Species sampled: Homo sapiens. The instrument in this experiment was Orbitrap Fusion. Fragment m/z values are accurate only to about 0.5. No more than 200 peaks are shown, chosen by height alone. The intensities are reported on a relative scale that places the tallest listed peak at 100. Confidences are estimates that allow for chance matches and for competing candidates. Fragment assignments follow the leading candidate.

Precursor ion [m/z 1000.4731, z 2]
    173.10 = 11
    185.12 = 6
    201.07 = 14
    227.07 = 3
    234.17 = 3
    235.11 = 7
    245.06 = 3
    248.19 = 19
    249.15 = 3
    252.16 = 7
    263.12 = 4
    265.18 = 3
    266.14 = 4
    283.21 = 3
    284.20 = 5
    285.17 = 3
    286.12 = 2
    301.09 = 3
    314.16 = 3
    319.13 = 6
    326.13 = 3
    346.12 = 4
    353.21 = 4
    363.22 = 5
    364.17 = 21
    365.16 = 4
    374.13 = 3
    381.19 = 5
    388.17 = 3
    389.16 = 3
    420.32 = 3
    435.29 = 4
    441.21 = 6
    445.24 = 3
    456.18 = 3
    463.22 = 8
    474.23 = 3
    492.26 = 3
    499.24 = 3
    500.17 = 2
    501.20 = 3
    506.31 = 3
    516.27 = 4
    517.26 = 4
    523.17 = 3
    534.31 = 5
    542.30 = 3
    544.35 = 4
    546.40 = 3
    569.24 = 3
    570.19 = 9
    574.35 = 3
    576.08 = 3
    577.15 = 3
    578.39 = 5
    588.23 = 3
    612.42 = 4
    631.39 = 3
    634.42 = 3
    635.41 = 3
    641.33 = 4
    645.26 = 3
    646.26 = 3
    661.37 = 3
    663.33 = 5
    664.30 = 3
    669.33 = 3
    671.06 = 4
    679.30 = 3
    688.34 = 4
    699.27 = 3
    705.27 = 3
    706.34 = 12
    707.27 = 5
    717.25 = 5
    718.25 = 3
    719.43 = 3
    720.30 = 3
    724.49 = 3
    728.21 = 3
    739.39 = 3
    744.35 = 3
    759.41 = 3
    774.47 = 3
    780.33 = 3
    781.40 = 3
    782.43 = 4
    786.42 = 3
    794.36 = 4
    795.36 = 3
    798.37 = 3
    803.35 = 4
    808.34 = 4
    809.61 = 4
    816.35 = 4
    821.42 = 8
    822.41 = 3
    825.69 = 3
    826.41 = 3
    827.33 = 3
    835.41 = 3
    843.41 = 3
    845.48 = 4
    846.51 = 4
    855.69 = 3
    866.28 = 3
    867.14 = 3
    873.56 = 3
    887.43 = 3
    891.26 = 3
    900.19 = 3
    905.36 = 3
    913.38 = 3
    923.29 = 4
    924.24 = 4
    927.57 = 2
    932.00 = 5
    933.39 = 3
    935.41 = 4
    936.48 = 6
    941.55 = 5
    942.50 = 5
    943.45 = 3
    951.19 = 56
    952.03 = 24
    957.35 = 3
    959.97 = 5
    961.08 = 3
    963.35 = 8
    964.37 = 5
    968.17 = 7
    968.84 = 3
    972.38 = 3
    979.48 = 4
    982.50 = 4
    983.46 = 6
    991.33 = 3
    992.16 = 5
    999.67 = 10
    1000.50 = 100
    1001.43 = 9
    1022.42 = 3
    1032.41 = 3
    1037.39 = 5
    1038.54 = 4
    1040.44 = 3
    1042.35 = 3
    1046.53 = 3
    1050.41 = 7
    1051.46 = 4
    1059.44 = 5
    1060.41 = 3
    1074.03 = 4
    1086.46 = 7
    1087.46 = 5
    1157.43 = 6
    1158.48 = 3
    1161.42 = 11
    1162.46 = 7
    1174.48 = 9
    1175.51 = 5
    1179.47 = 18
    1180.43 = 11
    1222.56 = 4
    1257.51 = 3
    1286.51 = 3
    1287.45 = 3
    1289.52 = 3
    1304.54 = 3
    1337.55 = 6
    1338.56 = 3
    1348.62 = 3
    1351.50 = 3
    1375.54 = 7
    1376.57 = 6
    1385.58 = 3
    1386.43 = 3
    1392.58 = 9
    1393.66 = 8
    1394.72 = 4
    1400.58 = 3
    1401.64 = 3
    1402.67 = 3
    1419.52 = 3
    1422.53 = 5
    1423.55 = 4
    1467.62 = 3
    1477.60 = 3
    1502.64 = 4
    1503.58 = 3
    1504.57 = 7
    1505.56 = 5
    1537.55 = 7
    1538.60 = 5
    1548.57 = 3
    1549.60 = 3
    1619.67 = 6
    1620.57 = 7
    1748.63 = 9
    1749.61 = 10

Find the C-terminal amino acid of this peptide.
Proline, P.

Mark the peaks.
173.10 (a2), 201.07 (b2), 235.11 (y2-NH3), 252.16 (y2), 346.12 (b3-H2O), 363.22 (y3-H2O), 364.17 (b3), 365.16 (b3 M+1), 381.19 (y3), 435.29 (a4), 445.24 (b4-H2O), 463.22 (b4), 506.31 (a5), 516.27 (b5-H2O), 534.31 (b5), 645.26 (b6-H2O), 663.33 (b6), 706.34 (y6-H2O), 798.37 (a7), 803.35 (y7-H2O), 808.34 (b7-H2O), 821.42 (y7), 822.41 (y7 M+1), 826.41 (b7), 933.39 (y8-NH3), 963.35 (b8), 964.37 (b8 M+1), 1032.41 (b9-H2O), 1037.39 (y9), 1038.54 (y9 M+1), 1050.41 (b9), 1051.46 (b9 M+1), 1157.43 (y10-NH3), 1158.48 (y10-NH3 M+1), 1161.42 (b10-H2O), 1162.46 (b10-H2O M+1), 1174.48 (y10), 1175.51 (y10 M+1), 1179.47 (b10), 1180.43 (b10 M+1), 1337.55 (y11), 1338.56 (y11 M+1), 1375.54 (b12), 1376.57 (b12 M+1), 1504.57 (b13), 1505.56 (b13 M+1), 1537.55 (y13), 1538.60 (y13 M+1), 1619.67 (b14), 1620.57 (b14 M+1), 1748.63 (b15), 1749.61 (b15 M+1)

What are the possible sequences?
SLYVAEYHSEPVEDEK[+8.0142]P, 99%

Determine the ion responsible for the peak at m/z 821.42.
m/z 821.42: y7, the last 7 residues (PVEDEKP), charge 1+.

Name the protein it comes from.
Probable ATP-dependent RNA helicase DDX6 (DDX6, P26196), residues 467 to 483.

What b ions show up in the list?
b2, b3, b4, b5, b6, b7, b8, b9, b10, b12, b13, b14 and b15.

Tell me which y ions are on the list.
y2, y3, y7, y9, y10, y11 and y13.